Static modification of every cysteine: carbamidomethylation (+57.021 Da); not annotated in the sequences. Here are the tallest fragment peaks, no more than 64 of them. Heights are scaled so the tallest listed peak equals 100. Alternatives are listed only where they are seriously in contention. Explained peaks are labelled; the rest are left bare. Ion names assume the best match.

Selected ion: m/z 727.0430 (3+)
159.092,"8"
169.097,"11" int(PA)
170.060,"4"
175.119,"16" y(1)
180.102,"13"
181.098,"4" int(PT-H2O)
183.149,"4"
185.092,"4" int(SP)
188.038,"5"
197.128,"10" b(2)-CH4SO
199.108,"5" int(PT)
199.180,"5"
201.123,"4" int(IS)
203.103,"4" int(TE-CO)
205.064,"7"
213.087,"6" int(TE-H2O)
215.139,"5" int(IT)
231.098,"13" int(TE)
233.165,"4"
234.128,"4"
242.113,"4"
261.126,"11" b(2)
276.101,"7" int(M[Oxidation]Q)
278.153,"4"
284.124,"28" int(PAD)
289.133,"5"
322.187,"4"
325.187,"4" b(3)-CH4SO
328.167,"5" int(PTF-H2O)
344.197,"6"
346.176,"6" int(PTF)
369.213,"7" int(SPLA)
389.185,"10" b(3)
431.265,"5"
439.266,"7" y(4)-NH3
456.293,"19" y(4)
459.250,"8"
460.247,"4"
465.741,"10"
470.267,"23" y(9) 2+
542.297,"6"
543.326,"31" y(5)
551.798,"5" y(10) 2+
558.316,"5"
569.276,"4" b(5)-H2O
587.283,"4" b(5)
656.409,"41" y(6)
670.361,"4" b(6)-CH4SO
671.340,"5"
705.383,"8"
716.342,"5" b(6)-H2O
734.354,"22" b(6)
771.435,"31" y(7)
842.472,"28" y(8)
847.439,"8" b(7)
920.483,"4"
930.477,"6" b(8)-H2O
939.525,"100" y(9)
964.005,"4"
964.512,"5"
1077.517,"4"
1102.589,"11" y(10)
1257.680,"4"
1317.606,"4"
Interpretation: LM[Oxidation]QPTFITEYPADISPLAR
Estimated confidence: 0.99
Lower-ranked matches: -
Precursor error: +1.9 ppm | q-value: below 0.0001 | Taxon: Aliivibrio salmonicida

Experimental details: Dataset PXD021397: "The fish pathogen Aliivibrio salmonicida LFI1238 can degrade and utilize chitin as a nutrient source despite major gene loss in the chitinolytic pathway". Organism: Aliivibrio salmonicida LFI1238. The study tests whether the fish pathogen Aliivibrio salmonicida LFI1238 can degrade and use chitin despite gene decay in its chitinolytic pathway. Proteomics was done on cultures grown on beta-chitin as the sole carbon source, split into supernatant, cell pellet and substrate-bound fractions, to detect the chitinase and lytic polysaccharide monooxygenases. Experimental condition: strain: LFI1238; medium: minimal medium with 1% beta-chitin as sole carbon source; time: mid-exponential phase. The sample was digested using trypsin. Fragmentation by HCD; spectra measured on Q Exactive.